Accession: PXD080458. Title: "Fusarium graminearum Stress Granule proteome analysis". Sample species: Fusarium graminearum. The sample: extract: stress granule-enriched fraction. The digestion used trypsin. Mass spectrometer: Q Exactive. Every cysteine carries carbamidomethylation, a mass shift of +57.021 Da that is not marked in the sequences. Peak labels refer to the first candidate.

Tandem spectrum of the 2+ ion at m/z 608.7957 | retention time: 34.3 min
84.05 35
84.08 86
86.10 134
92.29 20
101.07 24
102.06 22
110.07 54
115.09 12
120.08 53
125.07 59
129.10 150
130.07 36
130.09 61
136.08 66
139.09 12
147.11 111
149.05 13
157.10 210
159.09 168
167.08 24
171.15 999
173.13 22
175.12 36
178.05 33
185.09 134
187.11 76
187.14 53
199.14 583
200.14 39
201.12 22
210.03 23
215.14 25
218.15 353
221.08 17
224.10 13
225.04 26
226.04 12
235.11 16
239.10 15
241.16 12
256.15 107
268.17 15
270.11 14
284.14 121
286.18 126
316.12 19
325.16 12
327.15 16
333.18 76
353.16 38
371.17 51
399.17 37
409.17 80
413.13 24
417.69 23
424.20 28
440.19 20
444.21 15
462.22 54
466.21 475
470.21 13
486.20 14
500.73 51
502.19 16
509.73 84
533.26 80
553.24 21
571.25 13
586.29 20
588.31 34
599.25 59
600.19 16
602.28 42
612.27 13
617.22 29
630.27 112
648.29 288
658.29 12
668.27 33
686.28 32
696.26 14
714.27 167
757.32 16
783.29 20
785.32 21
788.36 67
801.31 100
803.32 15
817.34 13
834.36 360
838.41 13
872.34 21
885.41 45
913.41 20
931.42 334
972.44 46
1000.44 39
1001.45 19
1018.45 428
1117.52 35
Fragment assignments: 147.11 y1 +K, 218.15 y2 +A, 333.18 y3 +D, 462.22 y4 +E, 533.26 y5 +A, 648.29 y6 +S[Formyl], 834.36 y7 +W, 417.69 y7++, 931.42 y8 +P, 466.21 y8++, 1018.45 y9 +S, 509.73 y9++, 1117.52 y10 +V, 199.14 b2 +VV, 286.18 b3 +S, 129.10 y1-H2O, 130.09 y1-NH3, 200.14 y2-H2O, 201.12 y2-NH3, 444.21 y4-H2O, 630.27 y6-H2O, 817.34 y7-NH3, 409.17 y7-NH3++, 913.41 y8-H2O, 1000.44 y9-H2O, 500.73 y9-H2O++, 268.17 b3-H2O, 171.15 a2, 157.10 SP-CO internal, 167.08 SP-H2O internal, 185.09 SP internal, 187.11 VS internal, 256.15 PW-CO internal, 284.14 PW internal, 316.12 S[Formyl]AE internal, 353.16 SPW-H2O internal, 371.17 SPW internal, 399.17 PWS[Formyl] internal, 470.21 PWS[Formyl]A internal, 486.20 SPWS[Formyl] internal, 599.25 PWS[Formyl]AE internal, 714.27 PWS[Formyl]AED internal, 84.05 Imm-E-H2O, 84.08 Imm-K-NH3, 102.06 Imm-E, 159.09 Imm-W
ID: VVSPWS[Formyl]AEDAK - fairly high, 90%
Modifications: formylation on S6
Chemical formula: C54H81N13O19
Explained intensity: 80%
Bonds covered: 10 of 10
Observed mass: 1215.577 Da